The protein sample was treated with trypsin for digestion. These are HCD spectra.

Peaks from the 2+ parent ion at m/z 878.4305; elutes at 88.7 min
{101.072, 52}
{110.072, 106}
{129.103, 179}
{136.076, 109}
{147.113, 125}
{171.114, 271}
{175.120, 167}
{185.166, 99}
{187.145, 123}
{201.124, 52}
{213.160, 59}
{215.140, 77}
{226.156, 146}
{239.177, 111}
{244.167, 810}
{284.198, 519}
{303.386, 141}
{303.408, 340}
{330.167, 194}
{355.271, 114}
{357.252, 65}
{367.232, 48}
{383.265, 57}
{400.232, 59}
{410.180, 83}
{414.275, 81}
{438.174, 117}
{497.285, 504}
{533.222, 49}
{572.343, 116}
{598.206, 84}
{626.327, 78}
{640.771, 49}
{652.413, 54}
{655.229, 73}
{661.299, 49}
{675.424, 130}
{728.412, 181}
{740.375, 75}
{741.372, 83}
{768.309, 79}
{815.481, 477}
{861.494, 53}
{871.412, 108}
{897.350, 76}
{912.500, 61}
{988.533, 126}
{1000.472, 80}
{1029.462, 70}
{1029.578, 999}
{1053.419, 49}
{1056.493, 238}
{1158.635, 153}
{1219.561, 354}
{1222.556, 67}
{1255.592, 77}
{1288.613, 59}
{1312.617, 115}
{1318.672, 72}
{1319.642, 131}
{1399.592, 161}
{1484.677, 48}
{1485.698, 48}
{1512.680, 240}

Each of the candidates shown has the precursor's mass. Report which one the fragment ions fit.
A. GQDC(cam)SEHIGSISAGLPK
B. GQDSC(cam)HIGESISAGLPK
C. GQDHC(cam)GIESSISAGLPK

C, GQDHC(cam)GIESSISAGLPK. Looking at matched b and y ions, we get 7 for A, 7 for B and 15 for C.

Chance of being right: 90%
Ion assignments: 147.113: y(1); 244.167: y(2); 357.252: y(3); 414.275: y(4); 572.343: y(6); 988.533: y(10); 1158.635: y(12); 1318.672: y(13); 438.174: b(4); 598.206: b(5); 655.229: b(6); 768.309: b(7); 897.350: b(8); 1399.592: b(14); 1512.680: b(15); 129.103: y(1)-H2O; 226.156: y(2)-H2O; 1053.419: b(10)-H2O; 410.180: a(4); 1484.677: a(15); 330.167: internal-IES; 101.072: imm. Q; 110.072: imm. H